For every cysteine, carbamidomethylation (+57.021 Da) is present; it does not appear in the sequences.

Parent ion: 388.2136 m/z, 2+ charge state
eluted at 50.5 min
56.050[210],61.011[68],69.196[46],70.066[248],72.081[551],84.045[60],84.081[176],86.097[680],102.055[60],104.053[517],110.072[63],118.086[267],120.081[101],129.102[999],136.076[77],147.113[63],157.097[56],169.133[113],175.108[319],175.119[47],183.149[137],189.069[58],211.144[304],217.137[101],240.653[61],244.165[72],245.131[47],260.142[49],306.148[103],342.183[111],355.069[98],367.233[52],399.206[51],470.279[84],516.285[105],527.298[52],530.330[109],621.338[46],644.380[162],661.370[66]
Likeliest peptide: MKPLMGV
How sure: very likely, 95%
Not ruled out: none in contention
Theoretical neutral mass: 774.4132 Da | Precursor mass error: -0.7 ppm | Intensity explained: 63% | Bonds covered: 5 of 6 | Protein: Protein-L-isoaspartate(D-aspartate) O-methyltransferase (PCMT1, P22061) | Position in protein: 205-211 | Cleavage: one end was not made by the enzyme | Order not fixed by the main ion series: P3-L4
Assignments: 70.066 imm(P); 72.081 imm(V); 84.081 imm(K-NH3); 86.097 imm(L/I); 104.053 imm(M); 118.086 y1; 157.097 y2-H2O; 175.108 y2; 183.149 int. PL-CO; 189.069 int. MG; 211.144 int. PL; 217.137 int. LM-CO; 245.131 int. LM; 260.142 b2; 306.148 y3; 342.183 int. PLM; 399.206 int. PLMG; 470.279 b4; 516.285 y5; 644.380 y6

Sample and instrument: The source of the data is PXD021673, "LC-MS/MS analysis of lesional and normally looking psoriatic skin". Sample organism: Homo sapiens. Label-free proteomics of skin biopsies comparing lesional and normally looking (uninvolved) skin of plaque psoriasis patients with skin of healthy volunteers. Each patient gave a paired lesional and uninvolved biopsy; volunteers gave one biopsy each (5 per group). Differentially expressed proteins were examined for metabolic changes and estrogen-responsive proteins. Punch biopsies homogenised in liquid nitrogen, SDC lysis with TCEP/chloroacetamide, trypsin digestion, SDB-RPS StageTip cleanup; nano-LC on C18 column (55 min gradient), Q Exactive Plus DDA with HCD, label-free MaxQuant quantification. The protease used was trypsin. Peptide fragmentation: HCD.